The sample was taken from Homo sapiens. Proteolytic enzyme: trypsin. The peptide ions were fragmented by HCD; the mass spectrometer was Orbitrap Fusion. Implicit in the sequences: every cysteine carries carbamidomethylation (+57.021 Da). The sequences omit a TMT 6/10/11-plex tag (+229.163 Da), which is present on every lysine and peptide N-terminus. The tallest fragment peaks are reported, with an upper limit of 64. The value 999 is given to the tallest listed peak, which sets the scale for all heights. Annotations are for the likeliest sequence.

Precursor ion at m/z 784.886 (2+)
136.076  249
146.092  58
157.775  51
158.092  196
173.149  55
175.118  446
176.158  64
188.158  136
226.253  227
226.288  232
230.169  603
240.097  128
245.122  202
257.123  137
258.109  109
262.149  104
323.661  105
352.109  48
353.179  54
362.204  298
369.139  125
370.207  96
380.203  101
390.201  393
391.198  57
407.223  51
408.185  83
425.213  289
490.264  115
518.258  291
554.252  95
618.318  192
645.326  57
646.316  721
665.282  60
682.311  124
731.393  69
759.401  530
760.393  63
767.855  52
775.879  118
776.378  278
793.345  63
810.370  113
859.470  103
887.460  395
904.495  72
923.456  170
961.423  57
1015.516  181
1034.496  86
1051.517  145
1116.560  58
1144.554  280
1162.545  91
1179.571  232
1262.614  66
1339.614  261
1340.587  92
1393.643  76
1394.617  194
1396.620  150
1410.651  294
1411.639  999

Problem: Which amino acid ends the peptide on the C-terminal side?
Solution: Arginine, R.

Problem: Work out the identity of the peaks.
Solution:
y1 175.12
y2 262.15
y3 425.21
y4 554.25
y5 682.31
y6 810.37
y7 923.46
y8 1051.52
y9 1179.57
b1 390.20
b2 518.26
b3 646.32
b4 759.40
b5 887.46
b6 1015.52
b7 1144.55
y1-NH3 158.09
y2-NH3 245.12
y3-NH3 408.19
y5-NH3 665.28
y6-NH3 793.35
y8-NH3 1034.50
y9-NH3 1162.55
a1 362.20
a2 490.26
a3 618.32
a7 1116.56
p-H2O++ 775.88
p-NH3++ 776.38
int(QE-H2O) 240.10
int(QQ) 257.12
int(QE) 258.11
int(QQL) 370.21
immonium Y 136.08
cleaved tag 230.17

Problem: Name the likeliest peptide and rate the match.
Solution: CQQLQQEYSR
How sure: 99%
Close rivals: none found